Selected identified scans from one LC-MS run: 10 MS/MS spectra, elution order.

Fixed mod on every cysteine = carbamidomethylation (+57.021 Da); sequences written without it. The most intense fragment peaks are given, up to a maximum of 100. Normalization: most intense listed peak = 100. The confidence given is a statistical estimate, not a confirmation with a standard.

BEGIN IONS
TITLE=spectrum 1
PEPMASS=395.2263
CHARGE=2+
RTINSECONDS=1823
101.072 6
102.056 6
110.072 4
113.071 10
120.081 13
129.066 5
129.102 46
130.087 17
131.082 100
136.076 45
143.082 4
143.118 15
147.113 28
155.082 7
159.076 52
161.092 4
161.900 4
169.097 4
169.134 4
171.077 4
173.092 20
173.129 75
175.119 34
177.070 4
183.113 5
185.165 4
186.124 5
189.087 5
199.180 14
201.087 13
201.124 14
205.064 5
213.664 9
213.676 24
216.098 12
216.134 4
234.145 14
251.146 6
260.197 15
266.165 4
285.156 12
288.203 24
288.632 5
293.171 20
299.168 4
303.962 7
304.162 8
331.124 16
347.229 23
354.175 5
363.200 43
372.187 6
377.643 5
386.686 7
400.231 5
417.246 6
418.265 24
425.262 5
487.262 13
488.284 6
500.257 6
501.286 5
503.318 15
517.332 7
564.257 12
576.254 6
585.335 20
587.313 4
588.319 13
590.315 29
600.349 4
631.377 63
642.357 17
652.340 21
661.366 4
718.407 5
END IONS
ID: ASNVASIK
Probability: 0.99
PTMs: none; Bond coverage: 7 of 7; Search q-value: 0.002; Protein's organism: Mus musculus; Order not fixed by the main ion series: none
Ions assigned: y(1)-H2O = 129.10; y(1)-NH3 = 130.09; a(2) = 131.08; y(1) = 147.11; b(2) = 159.08; y(4)-NH3++ = 201.12; y(2) = 260.20; internal NVA = 285.16; y(3) = 347.23; b(4)-H2O = 354.18; b(4) = 372.19; y(4) = 418.27; y(5) = 517.33; y(6) = 631.38; y(7) = 718.41
Apparently also in the isolation window: M[Oxidation]GPAIER, charge 2, m/z 395.20; its peaks: y(1) = 175.12; b(2) = 205.06; y(2) = 304.16; y(3) = 417.25; y(4) = 488.28; y(5) = 585.34; y(6) = 642.36

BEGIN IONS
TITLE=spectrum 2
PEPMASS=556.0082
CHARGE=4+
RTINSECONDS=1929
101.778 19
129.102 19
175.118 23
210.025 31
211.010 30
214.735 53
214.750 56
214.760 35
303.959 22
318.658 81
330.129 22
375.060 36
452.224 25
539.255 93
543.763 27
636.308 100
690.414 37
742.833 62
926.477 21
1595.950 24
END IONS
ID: LREDNNKTDEGPDTPSYNR
Probability: 0.90
PTMs: none; Bond coverage: 6 of 18; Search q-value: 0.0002; Protein's organism: Mus musculus; Order not fixed by the main ion series: L1-D9, E10-D13, Y17-N18
Ions assigned: y(1) = 175.12; y(5)++ = 318.66; y(3) = 452.22; y(4) = 539.26; b(9)++ = 543.76; y(5) = 636.31; b(13)++ = 742.83

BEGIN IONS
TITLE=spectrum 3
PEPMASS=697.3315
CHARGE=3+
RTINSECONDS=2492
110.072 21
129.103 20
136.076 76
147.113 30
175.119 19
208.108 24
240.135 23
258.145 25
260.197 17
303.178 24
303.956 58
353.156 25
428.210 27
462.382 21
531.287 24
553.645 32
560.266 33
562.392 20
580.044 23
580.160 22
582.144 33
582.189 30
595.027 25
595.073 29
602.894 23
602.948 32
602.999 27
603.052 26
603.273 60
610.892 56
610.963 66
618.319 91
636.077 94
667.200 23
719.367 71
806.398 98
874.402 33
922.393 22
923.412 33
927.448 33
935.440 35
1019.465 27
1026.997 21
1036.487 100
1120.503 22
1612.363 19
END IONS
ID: QPPGSHLSSYTESTSVEQR
Probability: 0.90
PTMs: none; Bond coverage: 8 of 18; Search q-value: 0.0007; Order not fixed by the main ion series: Q1-Y10, V16-E17
Ions assigned: imm(H) = 110.07; imm(Y) = 136.08; y(1) = 175.12; b(2)-H2O = 208.11; y(2) = 303.18; y(4) = 531.29; y(5) = 618.32; y(6) = 719.37; y(7) = 806.40; b(9)-NH3 = 874.40; y(8) = 935.44; y(9)-NH3 = 1019.47; y(9) = 1036.49

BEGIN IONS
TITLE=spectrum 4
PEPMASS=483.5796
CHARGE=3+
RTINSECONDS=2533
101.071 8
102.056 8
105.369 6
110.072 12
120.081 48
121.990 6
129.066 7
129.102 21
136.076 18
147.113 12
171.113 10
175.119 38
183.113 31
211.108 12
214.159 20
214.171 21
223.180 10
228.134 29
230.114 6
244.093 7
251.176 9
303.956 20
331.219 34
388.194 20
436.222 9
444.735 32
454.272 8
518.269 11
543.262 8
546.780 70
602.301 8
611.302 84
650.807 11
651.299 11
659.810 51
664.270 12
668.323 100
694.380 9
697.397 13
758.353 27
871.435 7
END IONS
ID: LNEGFISQNDRR
Probability: 0.99
PTMs: none; Bond coverage: 8 of 11; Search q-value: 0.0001; Protein's organism: Mus musculus; Order not fixed by the main ion series: S7-D10
Ions assigned: imm(Q) = 101.07; imm(E) = 102.06; imm(F) = 120.08; y(1) = 175.12; b(2)-NH3 = 211.11; b(2) = 228.13; internal NE = 244.09; y(2) = 331.22; y(6)++ = 388.19; y(7)-NH3++ = 436.22; y(7)++ = 444.74; y(8)++ = 518.27; y(9)++ = 546.78; y(10)-H2O++ = 602.30; y(10)++ = 611.30; y(11)-NH3++ = 659.81; y(11)++ = 668.32; y(6)-NH3 = 758.35; b(8)-H2O = 871.44

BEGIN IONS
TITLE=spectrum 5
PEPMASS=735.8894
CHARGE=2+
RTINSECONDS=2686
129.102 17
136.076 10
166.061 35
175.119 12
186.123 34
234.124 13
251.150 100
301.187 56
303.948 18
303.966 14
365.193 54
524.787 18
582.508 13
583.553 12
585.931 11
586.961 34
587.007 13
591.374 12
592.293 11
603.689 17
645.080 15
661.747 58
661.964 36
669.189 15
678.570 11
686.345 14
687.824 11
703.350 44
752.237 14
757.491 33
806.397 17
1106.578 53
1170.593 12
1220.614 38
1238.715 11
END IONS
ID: IHNPLEHSELPGK
Probability: 0.90
PTMs: none; Bond coverage: 3 of 12; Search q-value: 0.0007; Protein's organism: Mus musculus; Order not fixed by the main ion series: I1-H2, P4-L10, P11-K13
Ions assigned: y(1)-H2O = 129.10; y(2)-H2O = 186.12; b(2) = 251.15; y(3) = 301.19; b(3) = 365.19; y(10) = 1106.58; b(10) = 1170.59; y(11) = 1220.61

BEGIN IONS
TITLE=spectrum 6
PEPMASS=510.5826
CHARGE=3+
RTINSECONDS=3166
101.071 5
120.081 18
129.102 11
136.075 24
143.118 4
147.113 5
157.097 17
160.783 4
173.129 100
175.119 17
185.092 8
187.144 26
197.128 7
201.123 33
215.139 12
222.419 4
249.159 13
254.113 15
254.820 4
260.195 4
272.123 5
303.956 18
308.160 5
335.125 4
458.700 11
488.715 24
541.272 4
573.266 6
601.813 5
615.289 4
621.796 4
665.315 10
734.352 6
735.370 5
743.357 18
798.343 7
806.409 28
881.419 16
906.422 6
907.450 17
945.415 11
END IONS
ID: SISPSIFGGM[Oxidation]DM[Oxidation]KK
Probability: 0.90
PTMs: oxidation on M10 and oxidation on M12; Bond coverage: 6 of 13; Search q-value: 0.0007; Protein's organism: Mus musculus; Order not fixed by the main ion series: S1-I2, S5-I6, G8-K13
Ions assigned: imm(F) = 120.08; y(1)-H2O = 129.10; y(1) = 147.11; a(2) = 173.13; b(2) = 201.12; internal SPS-H2O = 254.11; internal SPS = 272.12; y(10)-CH4SO++ = 541.27; y(10)++ = 573.27; y(11)++ = 621.80; y(12)++ = 665.32; y(7)-CH4SO = 734.35; y(7) = 798.34; y(8)-CH4SO = 881.42; y(8) = 945.42

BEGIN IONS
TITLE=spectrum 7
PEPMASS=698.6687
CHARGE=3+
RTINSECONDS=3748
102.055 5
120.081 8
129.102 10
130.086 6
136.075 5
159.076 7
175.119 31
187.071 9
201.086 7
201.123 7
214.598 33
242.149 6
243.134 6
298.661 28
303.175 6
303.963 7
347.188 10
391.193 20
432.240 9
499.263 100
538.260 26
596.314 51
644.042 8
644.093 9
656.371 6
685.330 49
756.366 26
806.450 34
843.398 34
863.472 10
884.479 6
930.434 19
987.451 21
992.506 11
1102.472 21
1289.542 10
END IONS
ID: RVQDPPLGEDGSSAFFSER
Probability: 0.99
PTMs: none; Bond coverage: 14 of 18; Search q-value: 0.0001; Protein's organism: Mus musculus; Order not fixed by the main ion series: R1-D4, S17-E18
Ions assigned: imm(E) = 102.06; b(2)-NH3++ = 120.08; internal SA = 159.08; y(1) = 175.12; internal GE = 187.07; b(5)++ = 298.66; b(6)++ = 347.19; y(3) = 391.19; b(8)++ = 432.24; b(4) = 499.26; y(4) = 538.26; b(5) = 596.31; y(5) = 685.33; y(6) = 756.37; b(7) = 806.45; y(7) = 843.40; b(8) = 863.47; y(8) = 930.43; y(9) = 987.45; b(9) = 992.51; y(10) = 1102.47

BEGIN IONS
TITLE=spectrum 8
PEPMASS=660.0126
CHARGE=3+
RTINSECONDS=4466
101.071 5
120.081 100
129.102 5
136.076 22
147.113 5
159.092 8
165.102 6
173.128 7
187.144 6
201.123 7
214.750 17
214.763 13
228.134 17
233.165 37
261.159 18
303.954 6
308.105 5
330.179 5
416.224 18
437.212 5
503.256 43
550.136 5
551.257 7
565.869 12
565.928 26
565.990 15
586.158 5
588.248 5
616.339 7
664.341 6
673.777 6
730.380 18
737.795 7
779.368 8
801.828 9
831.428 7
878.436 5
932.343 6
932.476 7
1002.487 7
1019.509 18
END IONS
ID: LFSLSNPSLSTTNLSGPSR
Probability: 0.90
PTMs: none; Bond coverage: 8 of 18; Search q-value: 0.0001; Protein's organism: Mus musculus; Order not fixed by the main ion series: L1-F2, S3-L9, G16-R19
Ions assigned: imm(F) = 120.08; internal SL-CO = 173.13; internal SL = 201.12; internal NL = 228.13; a(2) = 233.17; b(2) = 261.16; b(3)-H2O = 330.18; y(4) = 416.22; y(5) = 503.26; y(6) = 616.34; y(7) = 730.38; y(8) = 831.43; y(9) = 932.48; y(10)-NH3 = 1002.49; y(10) = 1019.51

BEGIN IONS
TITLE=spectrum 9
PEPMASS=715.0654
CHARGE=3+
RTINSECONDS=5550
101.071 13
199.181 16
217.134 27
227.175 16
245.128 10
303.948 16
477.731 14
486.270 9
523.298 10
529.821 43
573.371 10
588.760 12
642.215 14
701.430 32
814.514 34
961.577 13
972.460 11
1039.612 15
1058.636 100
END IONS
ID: QKSEEPSVSLPFLQTALLR
Probability: 0.90
PTMs: none; Bond coverage: 6 of 18; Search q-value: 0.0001; Protein's organism: Mus musculus; Order not fixed by the main ion series: Q1-S9, T15-R19
Ions assigned: a(1) = 101.07; internal LL-CO = 199.18; internal PF-CO = 217.13; internal LL = 227.18; internal PF = 245.13; b(9)-H2O++ = 477.73; internal PFLQ = 486.27; y(9)++ = 529.82; y(5) = 573.37; y(6) = 701.43; y(7) = 814.51; y(8) = 961.58; b(9) = 972.46; y(9) = 1058.64

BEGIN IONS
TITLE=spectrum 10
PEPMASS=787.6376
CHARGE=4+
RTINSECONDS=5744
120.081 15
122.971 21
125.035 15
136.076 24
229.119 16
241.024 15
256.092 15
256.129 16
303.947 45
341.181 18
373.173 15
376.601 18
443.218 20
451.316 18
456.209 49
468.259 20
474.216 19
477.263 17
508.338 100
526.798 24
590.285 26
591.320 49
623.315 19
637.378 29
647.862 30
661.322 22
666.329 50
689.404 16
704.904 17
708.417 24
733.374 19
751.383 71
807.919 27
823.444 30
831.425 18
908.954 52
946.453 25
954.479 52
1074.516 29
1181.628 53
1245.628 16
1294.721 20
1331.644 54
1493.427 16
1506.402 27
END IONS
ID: EGSLSPASVSSDTLSDLGISGLQDGLAFHMR
Probability: 0.90
PTMs: none; Bond coverage: 11 of 30; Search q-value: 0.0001; Protein's organism: Mus musculus; Order not fixed by the main ion series: E1-S5, P6-L14, S15-D16, G18-I19, S20-L22, G25-L26, H29-R31
Ions assigned: imm(F) = 120.08; b(3)-H2O = 256.09; internal SPA = 256.13; internal SDLG = 373.17; y(3) = 443.22; b(5)-H2O = 456.21; b(5) = 474.22; y(4) = 590.29; y(5) = 661.32; y(12)++ = 666.33; y(14)++ = 751.38; y(15)++ = 807.92; y(7) = 831.43; y(17)++ = 908.95; y(8) = 946.45; y(9) = 1074.52; b(14) = 1331.64

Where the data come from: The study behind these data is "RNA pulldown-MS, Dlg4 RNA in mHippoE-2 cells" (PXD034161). Organism: Mus musculus. The study seeks RNA-binding proteins that prefer m6A-modified RNA, using a biotinylated RNA bait from a known m6A site in the Dlg4 (PSD-95) mRNA 3'-UTR. Lysates of a mouse hippocampal cell line were pulled down with m6A-RNA, unmodified A-RNA or no RNA, and the eluates were compared by proteomics. Conditions of this sample: strain: mHippoE-2; material: hippocampal cell line lysate; extract: RNA pulldown, streptavidin-agarose, biotin elution. Digest: trypsin. Instrument of acquisition: Q Exactive HF.